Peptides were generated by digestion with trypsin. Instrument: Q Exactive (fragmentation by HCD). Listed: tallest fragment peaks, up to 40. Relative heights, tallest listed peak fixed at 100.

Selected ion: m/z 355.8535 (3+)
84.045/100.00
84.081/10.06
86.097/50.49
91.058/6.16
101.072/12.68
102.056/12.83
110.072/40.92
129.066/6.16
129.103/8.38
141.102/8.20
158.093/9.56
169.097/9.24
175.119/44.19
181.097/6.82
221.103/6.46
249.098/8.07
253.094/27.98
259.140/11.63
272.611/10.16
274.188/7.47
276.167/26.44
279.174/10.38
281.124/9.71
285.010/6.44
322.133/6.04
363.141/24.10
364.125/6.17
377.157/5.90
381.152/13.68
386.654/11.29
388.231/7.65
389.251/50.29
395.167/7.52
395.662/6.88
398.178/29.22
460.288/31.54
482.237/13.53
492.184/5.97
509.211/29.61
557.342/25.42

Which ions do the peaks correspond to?
175.119 = y1 +R, 276.167 = y2 +T, 389.251 = y3 +I, 460.288 = y4 +A, 557.342 = y5 +P, 279.174 = y5++, 253.094 = b2 +HD, 381.152 = b3 +Q, 509.211 = b4 +Q, 158.093 = y1-NH3, 259.140 = y2-NH3, 363.141 = b3-H2O, 364.125 = b3-NH3, 492.184 = b4-NH3, 141.102 = internal-PA-CO, 169.097 = internal-PA, 84.045 = imm(Q-NH3), 86.097 = imm(L/I), 101.072 = imm(Q), 110.072 = imm(H)

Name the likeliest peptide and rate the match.
1. HDQQPAITR (99%)

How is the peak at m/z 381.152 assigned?
The ion b3 gives the peak at m/z 381.152; it corresponds to the first 3 residues (HDQ), charge 1+.

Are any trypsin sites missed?
Zero missed sites.